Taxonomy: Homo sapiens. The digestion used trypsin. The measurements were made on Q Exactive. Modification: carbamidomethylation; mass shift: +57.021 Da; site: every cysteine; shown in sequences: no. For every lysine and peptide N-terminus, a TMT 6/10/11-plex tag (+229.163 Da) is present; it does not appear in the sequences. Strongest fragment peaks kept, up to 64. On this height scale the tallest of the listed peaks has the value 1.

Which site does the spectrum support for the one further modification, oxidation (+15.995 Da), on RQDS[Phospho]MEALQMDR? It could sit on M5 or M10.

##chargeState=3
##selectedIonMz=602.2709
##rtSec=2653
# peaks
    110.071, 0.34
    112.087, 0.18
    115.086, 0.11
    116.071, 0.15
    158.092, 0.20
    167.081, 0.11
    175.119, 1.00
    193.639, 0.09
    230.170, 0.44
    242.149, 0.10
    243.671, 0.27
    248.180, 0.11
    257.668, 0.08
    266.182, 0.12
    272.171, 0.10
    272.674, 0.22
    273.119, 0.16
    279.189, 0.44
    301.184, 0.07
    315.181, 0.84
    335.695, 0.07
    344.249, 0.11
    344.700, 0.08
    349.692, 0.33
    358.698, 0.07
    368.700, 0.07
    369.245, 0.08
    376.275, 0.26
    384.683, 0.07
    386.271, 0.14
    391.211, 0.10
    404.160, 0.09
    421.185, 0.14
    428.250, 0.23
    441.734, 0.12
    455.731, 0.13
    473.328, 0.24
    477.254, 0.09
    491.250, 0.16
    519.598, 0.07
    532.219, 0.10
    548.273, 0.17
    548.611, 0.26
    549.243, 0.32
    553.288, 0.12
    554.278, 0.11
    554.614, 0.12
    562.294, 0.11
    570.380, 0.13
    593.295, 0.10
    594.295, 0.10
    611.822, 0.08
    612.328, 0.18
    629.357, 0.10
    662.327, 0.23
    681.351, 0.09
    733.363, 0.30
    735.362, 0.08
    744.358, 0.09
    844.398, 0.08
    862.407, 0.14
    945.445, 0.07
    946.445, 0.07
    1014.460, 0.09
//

With the modification on M5 there is a fit to y4 at 549.243, y5 at 662.327 and y6 at 733.363; with it on M10 there is not. The location is M5: RQDS[Phospho]M[Oxidation]EALQMDR.

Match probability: 0.99
Identified fragments: 112.087 [imm(R-NH3)], 158.092 [y1-NH3], 175.119 [y1], 193.639 [b1 2+], 230.170 [intact tag], 242.149 [int LQ], 257.668 [b2 2+], 273.119 [y2-NH3], 315.181 [b3 2+], 349.692 [b4-H3PO4 2+], 386.271 [b1], 404.160 [y3-NH3], 421.185 [y3], 532.219 [y4-NH3], 549.243 [y4], 612.328 [b3-NH3], 629.357 [b3], 662.327 [y5], 733.363 [y6], 844.398 [y7-H2O], 862.407 [y7], 945.445 [y8-CH4SO], 946.445 [y8-CH4SO iso1]